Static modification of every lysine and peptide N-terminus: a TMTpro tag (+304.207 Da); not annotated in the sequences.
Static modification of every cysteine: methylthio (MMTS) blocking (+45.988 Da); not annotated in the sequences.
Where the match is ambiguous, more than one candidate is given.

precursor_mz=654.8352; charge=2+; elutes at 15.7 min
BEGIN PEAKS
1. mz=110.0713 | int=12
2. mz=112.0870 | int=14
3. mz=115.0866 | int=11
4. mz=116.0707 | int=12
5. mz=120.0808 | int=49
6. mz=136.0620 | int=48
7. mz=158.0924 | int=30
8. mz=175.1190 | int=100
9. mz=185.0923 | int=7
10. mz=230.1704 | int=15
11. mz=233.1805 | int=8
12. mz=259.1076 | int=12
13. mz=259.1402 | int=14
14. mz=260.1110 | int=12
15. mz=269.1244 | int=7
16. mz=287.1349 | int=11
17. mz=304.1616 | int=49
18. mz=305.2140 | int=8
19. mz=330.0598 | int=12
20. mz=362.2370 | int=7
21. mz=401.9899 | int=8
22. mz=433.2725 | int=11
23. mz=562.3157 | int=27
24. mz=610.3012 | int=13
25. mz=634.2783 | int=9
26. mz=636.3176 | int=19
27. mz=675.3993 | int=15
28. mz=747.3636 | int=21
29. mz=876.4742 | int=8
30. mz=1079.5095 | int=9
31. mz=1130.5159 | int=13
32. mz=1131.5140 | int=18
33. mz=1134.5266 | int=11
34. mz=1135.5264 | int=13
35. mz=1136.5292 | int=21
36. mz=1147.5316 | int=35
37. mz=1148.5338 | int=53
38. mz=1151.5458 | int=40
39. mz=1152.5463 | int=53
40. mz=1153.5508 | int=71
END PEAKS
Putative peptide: GAELSNEER [near certain, 99%]
Share of listed intensity explained: 34%; Bonds covered: 7 of 8; Measured neutral mass: 1307.656 Da; Order not fixed by the main ion series: S5-N6
Assigned peaks:
112.0870  imm R-NH3
158.0924  y1-NH3
175.1190  y1
287.1349  y2-NH3
304.1616  y2
305.2140  cleaved tag
362.2370  b1
433.2725  b2
562.3157  b3
634.2783  y5
675.3993  b4
747.3636  y6
876.4742  b6

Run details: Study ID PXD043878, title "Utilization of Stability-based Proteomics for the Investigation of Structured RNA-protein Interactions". Sample from Homo sapiens. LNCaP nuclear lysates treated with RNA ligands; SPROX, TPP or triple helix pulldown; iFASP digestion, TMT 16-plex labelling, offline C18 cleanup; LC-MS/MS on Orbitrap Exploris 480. Conditions of this sample: strain: LNCaP; material: nuclear lysate. Enzymatic digestion was performed using trypsin. Instrument = Orbitrap Exploris 480; fragmentation = HCD.